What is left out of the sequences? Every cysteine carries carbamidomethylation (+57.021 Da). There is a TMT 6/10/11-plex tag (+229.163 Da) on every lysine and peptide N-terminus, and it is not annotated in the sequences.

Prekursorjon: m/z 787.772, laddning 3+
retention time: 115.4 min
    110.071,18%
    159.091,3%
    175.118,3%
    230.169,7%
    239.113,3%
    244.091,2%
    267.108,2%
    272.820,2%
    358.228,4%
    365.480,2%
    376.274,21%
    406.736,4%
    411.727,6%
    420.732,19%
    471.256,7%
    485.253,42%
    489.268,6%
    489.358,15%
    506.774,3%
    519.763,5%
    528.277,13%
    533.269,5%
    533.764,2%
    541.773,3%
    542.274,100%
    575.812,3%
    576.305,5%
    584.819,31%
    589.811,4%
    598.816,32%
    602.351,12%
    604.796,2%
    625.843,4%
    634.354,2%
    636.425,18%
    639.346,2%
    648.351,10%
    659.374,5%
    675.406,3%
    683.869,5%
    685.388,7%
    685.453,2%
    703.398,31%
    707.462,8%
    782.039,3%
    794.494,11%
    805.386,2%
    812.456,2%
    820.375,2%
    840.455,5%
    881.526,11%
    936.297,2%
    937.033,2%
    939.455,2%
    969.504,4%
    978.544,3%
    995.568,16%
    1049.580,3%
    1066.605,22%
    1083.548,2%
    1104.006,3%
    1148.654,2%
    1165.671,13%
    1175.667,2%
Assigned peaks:
- Imm-H, 110.071
- intact tag, 230.169
- int. TH, 239.113
- int. EN, 244.091
- int. HE, 267.108
- b2, 358.228
- y1, 376.274
- b6-H2O^2+, 411.727
- b6^2+, 420.732
- b3-H2O, 471.256
- b7^2+, 485.253
- b3, 489.268
- y2, 489.358
- b8-H2O^2+, 533.269
- b8-NH3^2+, 533.764
- b8^2+, 542.274
- b9-H2O^2+, 589.811
- b9^2+, 598.816
- b4, 602.351
- y3, 636.425
- b10-H2O^2+, 639.346
- b10^2+, 648.351
- a5, 675.406
- b11^2+, 683.869
- b5-H2O, 685.388
- b5, 703.398
- y4, 707.462
- y5, 794.494
- a6, 812.456
- b6, 840.455
- y6, 881.526
- b7, 969.504
- y7-NH3, 978.544
- y7, 995.568
- y8-NH3, 1049.580
- y8, 1066.605
- b8, 1083.548
- y9-NH3, 1148.654
- y9, 1165.671
Rank 1: GAMLTHENIVANSSAFLK
Confidence: 0.99
Modified residues: only the fixed ones
Elemental formula: C99[13C]8H175N25[15N]2O30S
Theoretical neutral mass: 2360.2928 Da
Matched intensity: 82%
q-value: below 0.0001
Organism: Felis catus
Stretches of unproven order: G1-A2

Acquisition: Organism(s): Felis catus. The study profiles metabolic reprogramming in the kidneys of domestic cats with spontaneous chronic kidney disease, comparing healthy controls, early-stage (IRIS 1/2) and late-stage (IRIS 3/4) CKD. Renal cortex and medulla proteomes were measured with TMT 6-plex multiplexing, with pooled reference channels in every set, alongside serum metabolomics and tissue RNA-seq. Experimental condition: material: kidney cortex. The proteins had been digested by trypsin. Spectra were acquired on Orbitrap Fusion Lumos.